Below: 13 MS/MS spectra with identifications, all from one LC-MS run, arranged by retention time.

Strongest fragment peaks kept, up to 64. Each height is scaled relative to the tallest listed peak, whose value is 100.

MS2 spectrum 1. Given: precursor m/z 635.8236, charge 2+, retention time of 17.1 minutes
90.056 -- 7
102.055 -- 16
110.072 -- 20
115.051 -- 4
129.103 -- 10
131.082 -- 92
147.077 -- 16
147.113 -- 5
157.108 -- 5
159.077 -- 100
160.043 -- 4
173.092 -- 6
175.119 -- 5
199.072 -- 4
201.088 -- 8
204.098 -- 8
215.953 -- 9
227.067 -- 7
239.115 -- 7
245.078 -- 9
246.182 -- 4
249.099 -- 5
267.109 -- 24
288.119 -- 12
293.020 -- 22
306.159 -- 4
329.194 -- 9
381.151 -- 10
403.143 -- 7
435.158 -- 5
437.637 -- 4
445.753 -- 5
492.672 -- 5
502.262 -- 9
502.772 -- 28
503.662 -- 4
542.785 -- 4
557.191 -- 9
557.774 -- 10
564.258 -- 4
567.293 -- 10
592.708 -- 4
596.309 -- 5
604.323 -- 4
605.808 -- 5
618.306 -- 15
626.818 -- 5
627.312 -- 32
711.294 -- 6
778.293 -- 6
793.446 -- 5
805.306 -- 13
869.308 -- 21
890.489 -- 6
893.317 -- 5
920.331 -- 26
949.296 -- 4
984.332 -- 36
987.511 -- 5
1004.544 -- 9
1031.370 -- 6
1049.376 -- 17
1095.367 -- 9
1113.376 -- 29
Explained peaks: 175.119 is y1 +R; 329.194 is y3 +PG; 793.446 is y8; 890.489 is y9 +P; 445.753 is y9++; 1004.544 is y11 +GG; 502.772 is y11++; 567.293 is y12++ +E; 267.109 is b2 +HE; 381.151 is b4 +GG; 157.108 is y1-H2O; 987.511 is y11-NH3; 249.099 is b2-H2O; 239.115 is a2; 626.818 is prec-H2O++; 627.312 is prec-NH3++; 102.055 is imm(E); 110.072 is imm(H)
Peptide: HEGGPPPGGRPGR
Estimated probability: 99%
Also possible: none
Calculated monoisotopic mass: 1269.6327 Da

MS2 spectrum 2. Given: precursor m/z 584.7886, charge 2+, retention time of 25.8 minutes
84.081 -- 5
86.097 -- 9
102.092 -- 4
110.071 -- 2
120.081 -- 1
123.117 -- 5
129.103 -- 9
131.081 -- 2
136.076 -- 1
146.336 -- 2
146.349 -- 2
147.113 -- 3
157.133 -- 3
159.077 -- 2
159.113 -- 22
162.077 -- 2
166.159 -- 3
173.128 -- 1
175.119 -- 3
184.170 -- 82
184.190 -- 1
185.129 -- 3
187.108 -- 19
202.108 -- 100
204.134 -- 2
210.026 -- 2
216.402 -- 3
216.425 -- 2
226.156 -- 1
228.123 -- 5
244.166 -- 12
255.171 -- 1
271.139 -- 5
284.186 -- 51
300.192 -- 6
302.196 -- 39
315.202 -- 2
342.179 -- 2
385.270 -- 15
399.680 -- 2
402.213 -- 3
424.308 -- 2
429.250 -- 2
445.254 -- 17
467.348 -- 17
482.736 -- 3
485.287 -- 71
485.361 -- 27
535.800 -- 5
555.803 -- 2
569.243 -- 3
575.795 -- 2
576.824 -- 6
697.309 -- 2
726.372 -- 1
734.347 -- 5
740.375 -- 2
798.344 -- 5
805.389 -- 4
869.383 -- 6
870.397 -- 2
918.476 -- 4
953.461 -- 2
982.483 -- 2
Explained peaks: 147.113 is y1 +K; 204.134 is y2 +G; 569.243 is y5 +M[+15.9949]M[+15.9949]A; 697.309 is y6 +Q; 798.344 is y7 +T; 399.680 is y7++; 869.383 is y8 +A; 982.483 is y9 +L; 187.108 is b2 +SV; 300.192 is b3 +L; 129.103 is y1-H2O; 734.347 is y7-CH4SO; 805.389 is y8-CH4SO; 918.476 is y9-CH4SO; 482.736 is y9-H2O++; 159.113 is a2; 84.081 is imm(K-NH3); 86.097 is imm(L/I)
Peptide: SVLATQM[+15.9949]M[+15.9949]AGK
Estimated probability: 90%
Also possible: none
Calculated monoisotopic mass: 1167.5628 Da

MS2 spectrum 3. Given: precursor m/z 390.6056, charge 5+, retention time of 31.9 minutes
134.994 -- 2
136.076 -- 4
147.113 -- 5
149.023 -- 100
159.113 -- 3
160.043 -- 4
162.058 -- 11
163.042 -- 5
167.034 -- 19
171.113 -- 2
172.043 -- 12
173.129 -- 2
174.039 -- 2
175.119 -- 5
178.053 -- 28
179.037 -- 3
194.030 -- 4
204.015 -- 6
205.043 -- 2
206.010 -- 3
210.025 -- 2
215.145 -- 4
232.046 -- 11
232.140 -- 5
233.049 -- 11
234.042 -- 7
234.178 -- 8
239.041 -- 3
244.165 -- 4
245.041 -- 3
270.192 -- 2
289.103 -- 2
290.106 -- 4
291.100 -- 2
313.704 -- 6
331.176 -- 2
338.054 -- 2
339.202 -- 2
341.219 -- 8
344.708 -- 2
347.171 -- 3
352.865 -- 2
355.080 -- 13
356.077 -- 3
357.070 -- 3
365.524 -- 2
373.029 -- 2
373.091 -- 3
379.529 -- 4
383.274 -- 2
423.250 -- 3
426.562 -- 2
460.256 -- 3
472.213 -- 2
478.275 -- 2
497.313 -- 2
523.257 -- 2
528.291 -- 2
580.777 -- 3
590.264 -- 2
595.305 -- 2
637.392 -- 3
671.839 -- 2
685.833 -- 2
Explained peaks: 147.113 is y1 +K; 244.165 is y2 +P; 341.219 is y3 +P; 171.113 is y3++; 478.275 is y4 +H; 344.708 is y6++ +PI; 426.562 is y11+++; 528.291 is y9-H2O++
Peptide: TEREGVGFNRDPIHPPK
Estimated probability: 90%
Also possible: none
Calculated monoisotopic mass: 1947.9915 Da

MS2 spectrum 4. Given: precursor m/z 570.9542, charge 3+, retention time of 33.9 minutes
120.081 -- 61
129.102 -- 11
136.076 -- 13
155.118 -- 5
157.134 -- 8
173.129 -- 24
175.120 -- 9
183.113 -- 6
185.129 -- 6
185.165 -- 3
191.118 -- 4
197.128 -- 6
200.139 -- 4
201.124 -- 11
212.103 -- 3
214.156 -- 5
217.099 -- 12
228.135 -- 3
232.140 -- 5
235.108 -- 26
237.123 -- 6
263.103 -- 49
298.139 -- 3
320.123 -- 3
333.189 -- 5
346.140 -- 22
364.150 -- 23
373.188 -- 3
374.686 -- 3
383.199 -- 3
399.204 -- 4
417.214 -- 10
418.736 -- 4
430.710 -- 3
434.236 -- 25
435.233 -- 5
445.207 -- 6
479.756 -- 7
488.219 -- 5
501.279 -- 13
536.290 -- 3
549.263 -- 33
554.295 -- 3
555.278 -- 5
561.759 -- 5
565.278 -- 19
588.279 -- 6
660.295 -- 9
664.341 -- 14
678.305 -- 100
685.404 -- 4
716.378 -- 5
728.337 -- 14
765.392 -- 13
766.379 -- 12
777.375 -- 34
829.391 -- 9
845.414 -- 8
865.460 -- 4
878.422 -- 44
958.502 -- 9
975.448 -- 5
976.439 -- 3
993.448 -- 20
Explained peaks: 175.120 is y1 +R; 565.278 is y5; 728.337 is y6 +Y; 829.391 is y7 +T; 501.279 is y5-CH4SO; 664.341 is y6-CH4SO; 561.759 is y10-NH3++; 554.295 is b5-H2O; 555.278 is b5-NH3; 765.392 is b7-H2O; 766.379 is b7-NH3; 383.199 is b7-H2O++; 214.156 is a2; 136.076 is imm(Y)
Peptide: QLSKDPNVTYGSVM[+15.9949]R
Estimated probability: 90%
Also possible: none
Calculated monoisotopic mass: 1709.8407 Da
Likely co-fragmented peptide: FDTVEDTTGR, 2+, precursor 570.76. Ions: 232.140 is y2; 263.103 is b2; 333.189 is y3; 364.150 is b3; 434.236 is y4; 549.263 is y5; 678.305 is y6; 777.375 is y7; 878.422 is y8; 993.448 is y9

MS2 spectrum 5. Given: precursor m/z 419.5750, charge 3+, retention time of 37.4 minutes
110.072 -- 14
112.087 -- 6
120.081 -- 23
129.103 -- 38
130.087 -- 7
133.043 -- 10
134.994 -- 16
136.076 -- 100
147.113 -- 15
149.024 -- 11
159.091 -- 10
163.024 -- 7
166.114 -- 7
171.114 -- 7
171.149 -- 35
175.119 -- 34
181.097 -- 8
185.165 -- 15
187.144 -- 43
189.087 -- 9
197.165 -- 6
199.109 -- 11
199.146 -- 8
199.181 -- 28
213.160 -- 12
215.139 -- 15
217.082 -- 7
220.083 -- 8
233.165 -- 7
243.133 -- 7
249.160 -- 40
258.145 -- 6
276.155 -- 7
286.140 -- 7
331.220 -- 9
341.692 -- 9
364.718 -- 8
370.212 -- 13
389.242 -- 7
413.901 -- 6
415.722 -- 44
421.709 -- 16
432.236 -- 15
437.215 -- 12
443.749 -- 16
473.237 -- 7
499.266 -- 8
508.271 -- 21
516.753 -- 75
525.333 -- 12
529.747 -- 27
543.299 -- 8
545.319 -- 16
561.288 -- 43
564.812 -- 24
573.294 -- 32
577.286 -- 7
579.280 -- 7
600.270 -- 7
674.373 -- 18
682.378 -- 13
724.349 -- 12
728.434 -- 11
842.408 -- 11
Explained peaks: 175.119 is y1 +R; 331.220 is y2 +R; 166.114 is y2++; 543.299 is y4 +PD; 370.212 is y6++ +PV; 443.749 is y7++ +F; 508.271 is y8++ +E; 564.812 is y9++ +I; 499.266 is y8-H2O++; 413.901 is prec-NH3+++; 112.087 is imm(R-NH3); 120.081 is imm(F)
Peptide: KIEFPVPDRR
Estimated probability: 99%
Also possible: none
Calculated monoisotopic mass: 1255.7037 Da
Likely co-fragmented peptide: VVSEC[+57.0215]HLAWR, 3+, precursor 419.55. Ions: 199.146 is b2; 432.236 is y3; 545.319 is y4; 682.378 is y5; 842.408 is y6

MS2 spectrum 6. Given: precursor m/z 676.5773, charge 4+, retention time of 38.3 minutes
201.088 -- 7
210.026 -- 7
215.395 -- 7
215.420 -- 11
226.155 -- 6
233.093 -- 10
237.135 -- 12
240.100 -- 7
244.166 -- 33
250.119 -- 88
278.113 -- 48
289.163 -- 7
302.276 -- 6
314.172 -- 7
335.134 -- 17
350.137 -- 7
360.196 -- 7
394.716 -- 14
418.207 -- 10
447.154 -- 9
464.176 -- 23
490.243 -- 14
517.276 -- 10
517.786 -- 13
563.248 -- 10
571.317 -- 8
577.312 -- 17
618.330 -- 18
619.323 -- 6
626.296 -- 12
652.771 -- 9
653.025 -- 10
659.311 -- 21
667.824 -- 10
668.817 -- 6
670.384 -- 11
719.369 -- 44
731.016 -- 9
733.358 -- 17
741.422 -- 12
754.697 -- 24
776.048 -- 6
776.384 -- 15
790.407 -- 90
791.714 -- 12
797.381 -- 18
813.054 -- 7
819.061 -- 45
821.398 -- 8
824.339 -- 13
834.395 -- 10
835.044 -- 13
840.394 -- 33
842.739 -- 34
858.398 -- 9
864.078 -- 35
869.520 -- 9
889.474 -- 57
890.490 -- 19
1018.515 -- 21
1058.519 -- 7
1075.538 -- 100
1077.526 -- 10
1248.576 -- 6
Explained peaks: 244.166 is y2 +PK; 571.317 is y5 +AQQ; 670.384 is y6 +V; 741.422 is y7 +A; 869.520 is y8 +K; 577.312 is y10++ +HM[+15.9949]; 731.016 is y18+++; 754.697 is y19+++ +A; 797.381 is y20+++ +Q; 840.394 is y21+++ +E; 864.078 is y22+++ +A; 314.172 is b3 +LAE; 563.248 is b14+++; 226.155 is y2-H2O
Peptide: LAEQAERFDEM[+15.9949]VDHM[+15.9949]KAVAQQPK
Estimated probability: 99%
Also possible: none
Calculated monoisotopic mass: 2702.2792 Da

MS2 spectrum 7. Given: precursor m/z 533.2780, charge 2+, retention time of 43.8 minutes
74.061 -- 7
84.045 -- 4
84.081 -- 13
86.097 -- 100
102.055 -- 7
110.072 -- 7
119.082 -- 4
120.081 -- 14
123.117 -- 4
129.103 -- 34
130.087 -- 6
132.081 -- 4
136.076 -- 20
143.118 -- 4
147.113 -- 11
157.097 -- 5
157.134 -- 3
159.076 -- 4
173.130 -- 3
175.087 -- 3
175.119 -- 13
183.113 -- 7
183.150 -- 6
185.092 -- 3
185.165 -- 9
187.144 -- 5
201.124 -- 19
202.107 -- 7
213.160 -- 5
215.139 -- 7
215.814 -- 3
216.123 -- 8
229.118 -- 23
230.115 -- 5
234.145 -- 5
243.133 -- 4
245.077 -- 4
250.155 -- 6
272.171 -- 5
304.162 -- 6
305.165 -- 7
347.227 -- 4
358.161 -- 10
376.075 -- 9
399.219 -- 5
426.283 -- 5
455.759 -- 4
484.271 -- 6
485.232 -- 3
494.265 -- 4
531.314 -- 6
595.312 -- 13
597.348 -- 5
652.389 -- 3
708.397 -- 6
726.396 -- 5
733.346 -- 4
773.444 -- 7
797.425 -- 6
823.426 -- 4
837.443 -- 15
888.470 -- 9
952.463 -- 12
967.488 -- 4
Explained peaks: 147.113 is y1 +K; 234.145 is y2 +S; 347.227 is y3 +L; 494.265 is y4 +M[+15.9949]; 595.312 is y5 +T; 708.397 is y6 +I; 837.443 is y7 +E; 952.463 is y8 +D; 229.118 is b2 +ID; 358.161 is b3 +E; 129.103 is y1-H2O; 130.087 is y1-NH3; 531.314 is y5-CH4SO; 773.444 is y7-CH4SO; 888.470 is y8-CH4SO; 201.124 is a2; 187.144 is int(IT-CO); 215.139 is int(IT); 243.133 is int(EI); 245.077 is int(DE); 74.061 is imm(T); 84.045 is imm(E-H2O); 84.081 is imm(K-NH3); 86.097 is imm(L/I); 102.055 is imm(E)
Peptide: IDEITM[+15.9949]LSK
Estimated probability: 99%
Also possible: none
Calculated monoisotopic mass: 1064.5424 Da

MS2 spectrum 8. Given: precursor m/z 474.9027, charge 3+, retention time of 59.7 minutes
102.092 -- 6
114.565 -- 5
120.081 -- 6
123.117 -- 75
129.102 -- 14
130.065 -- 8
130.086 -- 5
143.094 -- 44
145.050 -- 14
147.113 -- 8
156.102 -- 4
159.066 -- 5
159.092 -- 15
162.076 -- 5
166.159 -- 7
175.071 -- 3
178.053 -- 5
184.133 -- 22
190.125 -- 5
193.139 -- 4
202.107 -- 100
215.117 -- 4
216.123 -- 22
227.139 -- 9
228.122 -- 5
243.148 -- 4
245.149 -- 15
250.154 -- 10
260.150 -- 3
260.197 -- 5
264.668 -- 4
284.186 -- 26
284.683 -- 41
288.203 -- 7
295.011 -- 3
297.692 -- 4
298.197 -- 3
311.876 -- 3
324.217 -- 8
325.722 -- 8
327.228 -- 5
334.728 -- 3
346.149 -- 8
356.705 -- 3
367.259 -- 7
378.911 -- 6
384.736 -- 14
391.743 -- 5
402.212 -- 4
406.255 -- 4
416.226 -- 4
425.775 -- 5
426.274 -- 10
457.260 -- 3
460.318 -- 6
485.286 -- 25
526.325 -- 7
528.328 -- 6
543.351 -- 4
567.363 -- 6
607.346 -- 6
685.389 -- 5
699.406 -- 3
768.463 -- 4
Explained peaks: 147.113 is y1 +K; 260.197 is y2 +L; 460.318 is y4 +SL; 607.346 is y5 +M[+15.9949]; 129.102 is y1-H2O; 130.086 is y1-NH3; 543.351 is y5-CH4SO; 175.071 is a2; 159.092 is imm(W)
Peptide: DSKPDSWM[+15.9949]SLLK
Estimated probability: 90%
Also possible: none
Calculated monoisotopic mass: 1421.6861 Da

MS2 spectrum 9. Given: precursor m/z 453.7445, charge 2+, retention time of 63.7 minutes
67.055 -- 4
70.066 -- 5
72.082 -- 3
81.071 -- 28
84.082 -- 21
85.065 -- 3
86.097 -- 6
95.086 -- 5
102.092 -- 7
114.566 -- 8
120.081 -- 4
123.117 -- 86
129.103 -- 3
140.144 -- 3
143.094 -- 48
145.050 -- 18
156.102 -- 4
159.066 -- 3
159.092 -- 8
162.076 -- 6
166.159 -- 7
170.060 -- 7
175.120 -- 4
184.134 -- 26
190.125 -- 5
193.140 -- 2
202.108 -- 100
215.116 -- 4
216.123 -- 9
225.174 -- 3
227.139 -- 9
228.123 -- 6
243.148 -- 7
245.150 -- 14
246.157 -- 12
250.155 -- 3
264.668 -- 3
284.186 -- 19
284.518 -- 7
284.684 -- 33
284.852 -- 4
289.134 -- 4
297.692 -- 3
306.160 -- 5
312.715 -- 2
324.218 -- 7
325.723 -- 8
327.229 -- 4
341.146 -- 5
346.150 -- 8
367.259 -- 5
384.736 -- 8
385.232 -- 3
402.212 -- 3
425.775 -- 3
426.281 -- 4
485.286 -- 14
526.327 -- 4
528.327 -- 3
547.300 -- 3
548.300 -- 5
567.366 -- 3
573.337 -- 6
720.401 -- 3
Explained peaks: 175.120 is y1 +R; 246.157 is y2 +A; 573.337 is y5 +IVD; 720.401 is y6 +F; 306.160 is a2; 72.082 is imm(V); 86.097 is imm(L/I); 120.081 is imm(F); 159.092 is imm(W)
Peptide: WFIVDAR
Estimated probability: 90%
Also possible: none
Calculated monoisotopic mass: 905.4759 Da

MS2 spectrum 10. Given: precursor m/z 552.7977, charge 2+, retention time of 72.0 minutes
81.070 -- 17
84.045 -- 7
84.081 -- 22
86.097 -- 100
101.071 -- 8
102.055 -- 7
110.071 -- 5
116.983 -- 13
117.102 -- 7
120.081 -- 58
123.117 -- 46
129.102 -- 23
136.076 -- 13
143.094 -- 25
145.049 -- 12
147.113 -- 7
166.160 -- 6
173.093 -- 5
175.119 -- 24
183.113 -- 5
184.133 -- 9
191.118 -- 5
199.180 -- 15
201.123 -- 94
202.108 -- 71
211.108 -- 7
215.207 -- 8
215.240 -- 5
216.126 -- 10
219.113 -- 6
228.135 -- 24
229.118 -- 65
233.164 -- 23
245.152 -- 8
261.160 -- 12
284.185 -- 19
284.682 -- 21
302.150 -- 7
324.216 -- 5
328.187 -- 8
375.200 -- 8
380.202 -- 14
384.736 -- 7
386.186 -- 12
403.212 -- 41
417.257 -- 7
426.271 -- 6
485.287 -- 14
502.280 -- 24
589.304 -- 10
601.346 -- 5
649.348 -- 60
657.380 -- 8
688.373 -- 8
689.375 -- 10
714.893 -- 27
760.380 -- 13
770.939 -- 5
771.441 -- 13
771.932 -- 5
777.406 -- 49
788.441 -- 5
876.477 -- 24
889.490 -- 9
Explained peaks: 175.119 is y1 +R; 403.212 is y3 +PM; 502.280 is y4 +V; 649.348 is y5 +F; 777.406 is y6 +Q; 876.477 is y7 +V; 229.118 is b2 +DI; 328.187 is b3 +V; 386.186 is y3-NH3; 760.380 is y6-NH3; 211.108 is b2-H2O; 201.123 is a2; 228.135 is int(VQ); 375.200 is int(VQF); 84.045 is imm(Q-NH3); 86.097 is imm(L/I); 101.071 is imm(Q); 120.081 is imm(F)
Peptide: DIVQFVPMR
Estimated probability: 99%
Also possible: none
Calculated monoisotopic mass: 1103.5798 Da

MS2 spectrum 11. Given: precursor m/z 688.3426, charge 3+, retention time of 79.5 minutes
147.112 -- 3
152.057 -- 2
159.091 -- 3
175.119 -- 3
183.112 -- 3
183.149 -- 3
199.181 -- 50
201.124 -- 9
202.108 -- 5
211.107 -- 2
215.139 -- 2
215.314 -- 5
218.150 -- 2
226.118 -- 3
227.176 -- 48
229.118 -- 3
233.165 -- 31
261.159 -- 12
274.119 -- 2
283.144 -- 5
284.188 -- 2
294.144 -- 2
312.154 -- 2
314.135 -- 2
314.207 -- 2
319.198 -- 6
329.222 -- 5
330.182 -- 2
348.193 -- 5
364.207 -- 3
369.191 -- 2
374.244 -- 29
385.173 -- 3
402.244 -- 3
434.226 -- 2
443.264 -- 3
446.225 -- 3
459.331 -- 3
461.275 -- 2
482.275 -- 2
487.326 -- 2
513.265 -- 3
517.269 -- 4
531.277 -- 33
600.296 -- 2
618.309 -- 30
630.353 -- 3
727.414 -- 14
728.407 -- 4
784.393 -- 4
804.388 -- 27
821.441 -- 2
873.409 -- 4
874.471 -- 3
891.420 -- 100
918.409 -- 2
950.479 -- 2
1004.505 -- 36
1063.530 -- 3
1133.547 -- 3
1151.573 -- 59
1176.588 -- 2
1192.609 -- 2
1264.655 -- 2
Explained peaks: 175.119 is y1 +R; 402.244 is y3 +LN; 517.269 is y4 +D; 630.353 is y5 +I; 727.414 is y6 +P; 364.207 is y6++; 874.471 is y7 +F; 950.479 is y15++; 283.144 is a2
Peptide: YFYDEKETLFPIDLNR
Estimated probability: 90%
Also possible: none
Calculated monoisotopic mass: 2062.0048 Da

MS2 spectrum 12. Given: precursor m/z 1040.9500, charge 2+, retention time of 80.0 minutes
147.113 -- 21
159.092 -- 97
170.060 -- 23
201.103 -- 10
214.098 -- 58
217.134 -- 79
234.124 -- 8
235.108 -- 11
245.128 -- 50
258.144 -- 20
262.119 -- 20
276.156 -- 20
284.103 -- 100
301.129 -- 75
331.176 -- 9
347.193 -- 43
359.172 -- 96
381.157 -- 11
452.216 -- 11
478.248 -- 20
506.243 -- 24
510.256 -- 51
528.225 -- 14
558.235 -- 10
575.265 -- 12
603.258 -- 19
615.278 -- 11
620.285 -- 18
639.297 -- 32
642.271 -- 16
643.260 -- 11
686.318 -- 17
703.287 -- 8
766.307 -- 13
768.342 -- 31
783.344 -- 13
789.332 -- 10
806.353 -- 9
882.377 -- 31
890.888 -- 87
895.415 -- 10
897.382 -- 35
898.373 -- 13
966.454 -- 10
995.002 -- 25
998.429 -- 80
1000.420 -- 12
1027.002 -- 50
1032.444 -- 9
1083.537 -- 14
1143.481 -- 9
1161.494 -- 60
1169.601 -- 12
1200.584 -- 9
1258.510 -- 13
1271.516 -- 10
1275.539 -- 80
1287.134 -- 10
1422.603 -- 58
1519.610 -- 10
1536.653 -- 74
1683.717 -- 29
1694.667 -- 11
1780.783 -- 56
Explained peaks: 147.113 is y1 +K; 276.156 is y2 +E; 347.193 is y3 +A; 510.256 is y4 +Y; 639.297 is y5 +E; 768.342 is y6 +E; 897.382 is y7 +E; 998.429 is y8 +T; 1161.494 is y9 +Y; 1275.539 is y10 +N; 1422.603 is y11 +F; 1536.653 is y12 +N; 1683.717 is y13 +F; 1780.783 is y14 +P; 890.888 is y14++; 301.129 is b2 +WN; 258.144 is y2-H2O; 1143.481 is y9-H2O; 1258.510 is y10-NH3; 703.287 is y11-NH3++; 1519.610 is y12-NH3; 882.377 is y14-NH3++; 284.103 is b2-NH3; 381.157 is b3-NH3; 528.225 is b4-NH3; 642.271 is b5-NH3; 789.332 is b6-NH3; 1032.444 is prec-NH3++; 217.134 is int(PF-CO); 234.124 is int(FN-CO); 235.108 is int(YA); 245.128 is int(PF); 262.119 is int(FN); 359.172 is int(NPF); 506.243 is int(PFNF); 620.285 is int(PFNFN); 783.344 is int(PFNFNY); 159.092 is imm(W)
Peptide: WNPFNFNYTEEEYAEK
Estimated probability: 99%
Also possible: none
Calculated monoisotopic mass: 2079.8850 Da

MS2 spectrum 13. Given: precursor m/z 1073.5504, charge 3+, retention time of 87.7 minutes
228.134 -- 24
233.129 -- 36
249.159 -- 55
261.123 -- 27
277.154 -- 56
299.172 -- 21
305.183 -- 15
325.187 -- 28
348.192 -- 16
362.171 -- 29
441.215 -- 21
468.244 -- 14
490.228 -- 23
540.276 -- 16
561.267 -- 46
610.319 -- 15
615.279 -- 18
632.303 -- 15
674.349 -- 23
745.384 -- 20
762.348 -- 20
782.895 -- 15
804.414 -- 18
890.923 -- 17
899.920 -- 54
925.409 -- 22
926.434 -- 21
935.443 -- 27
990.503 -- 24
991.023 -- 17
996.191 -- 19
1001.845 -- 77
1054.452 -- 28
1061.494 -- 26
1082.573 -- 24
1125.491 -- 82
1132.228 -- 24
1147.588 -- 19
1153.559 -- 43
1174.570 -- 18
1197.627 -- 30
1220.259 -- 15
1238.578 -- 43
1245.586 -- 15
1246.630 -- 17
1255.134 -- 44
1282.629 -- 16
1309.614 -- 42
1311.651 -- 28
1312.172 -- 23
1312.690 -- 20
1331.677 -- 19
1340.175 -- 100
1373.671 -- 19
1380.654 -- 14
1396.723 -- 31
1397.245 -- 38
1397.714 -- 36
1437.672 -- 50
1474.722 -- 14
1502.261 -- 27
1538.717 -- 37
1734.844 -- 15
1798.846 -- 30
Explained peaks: 441.215 is y3 +YMK; 804.414 is y14++; 990.503 is y18++; 1082.573 is y20++ +AL; 1255.134 is y23++ +DTE; 1311.651 is y24++ +L; 1340.175 is y25++ +G; 1396.723 is y26++ +L; 1502.261 is y28++ +PN; 1001.845 is y28+++; 540.276 is b5; 1197.627 is b23++; 261.123 is y2-NH3; 1246.630 is y23-NH3++; 1331.677 is y25-NH3++; 1309.614 is b13-NH3; 325.187 is int(PNL); 610.319 is int(PNLGLD)
Peptide: TNPNLGLDTEALSLATPSRNNITGLVDYMK
Estimated probability: 90%
Also possible: none
Calculated monoisotopic mass: 3217.6289 Da

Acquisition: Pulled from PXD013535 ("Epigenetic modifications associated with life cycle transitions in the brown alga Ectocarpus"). organism=Ectocarpus siliculosus. Digest: trypsin. The instrument in this experiment was Q Exactive HF-X; ions were fragmented by HCD.